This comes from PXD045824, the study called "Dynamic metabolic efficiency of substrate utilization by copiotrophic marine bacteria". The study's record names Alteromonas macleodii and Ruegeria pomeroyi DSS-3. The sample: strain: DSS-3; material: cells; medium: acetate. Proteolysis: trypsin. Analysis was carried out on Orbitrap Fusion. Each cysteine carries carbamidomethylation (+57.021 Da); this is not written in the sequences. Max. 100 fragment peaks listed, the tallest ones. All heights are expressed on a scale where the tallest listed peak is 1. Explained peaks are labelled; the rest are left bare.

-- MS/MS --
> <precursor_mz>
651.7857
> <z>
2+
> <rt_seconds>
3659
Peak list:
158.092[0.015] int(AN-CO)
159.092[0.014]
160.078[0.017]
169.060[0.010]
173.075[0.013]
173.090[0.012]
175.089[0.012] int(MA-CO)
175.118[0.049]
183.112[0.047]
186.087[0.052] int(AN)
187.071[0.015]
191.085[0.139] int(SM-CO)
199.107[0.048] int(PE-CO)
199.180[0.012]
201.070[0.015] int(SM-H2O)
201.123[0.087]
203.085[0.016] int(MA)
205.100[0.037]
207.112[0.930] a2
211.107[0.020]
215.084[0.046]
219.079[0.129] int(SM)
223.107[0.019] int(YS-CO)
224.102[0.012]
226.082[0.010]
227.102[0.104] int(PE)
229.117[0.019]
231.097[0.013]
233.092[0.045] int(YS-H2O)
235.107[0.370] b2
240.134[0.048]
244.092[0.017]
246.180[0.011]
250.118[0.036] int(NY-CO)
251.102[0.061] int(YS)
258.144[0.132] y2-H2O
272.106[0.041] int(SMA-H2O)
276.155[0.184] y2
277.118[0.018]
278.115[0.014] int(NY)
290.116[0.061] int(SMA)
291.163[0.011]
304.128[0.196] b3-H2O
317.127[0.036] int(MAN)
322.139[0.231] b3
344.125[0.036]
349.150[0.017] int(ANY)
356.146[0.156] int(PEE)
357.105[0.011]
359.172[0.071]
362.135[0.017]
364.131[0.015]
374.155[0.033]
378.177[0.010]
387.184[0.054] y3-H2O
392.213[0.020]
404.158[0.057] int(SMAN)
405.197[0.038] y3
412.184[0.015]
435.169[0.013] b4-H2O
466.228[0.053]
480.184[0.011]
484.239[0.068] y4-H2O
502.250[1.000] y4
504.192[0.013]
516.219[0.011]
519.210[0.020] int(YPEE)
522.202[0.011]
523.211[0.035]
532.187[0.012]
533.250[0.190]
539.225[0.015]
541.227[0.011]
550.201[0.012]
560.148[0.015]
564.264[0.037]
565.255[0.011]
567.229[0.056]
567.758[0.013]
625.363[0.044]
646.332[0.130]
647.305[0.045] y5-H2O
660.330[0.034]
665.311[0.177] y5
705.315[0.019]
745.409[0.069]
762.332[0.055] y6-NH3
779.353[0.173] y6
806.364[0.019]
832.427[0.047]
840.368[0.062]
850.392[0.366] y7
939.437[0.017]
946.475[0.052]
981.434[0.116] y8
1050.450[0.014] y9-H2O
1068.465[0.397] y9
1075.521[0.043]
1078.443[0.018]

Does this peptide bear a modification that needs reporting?
No reportable modification.

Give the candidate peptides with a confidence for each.
  AYSMANYPEEK: secure
Probable second peptide in the scan: EVENSVLPTCR (2+), giving y1 175.118, b2 229.117, y4 533.250, y5 646.332, y7 832.427, y8 946.475, y9 1075.521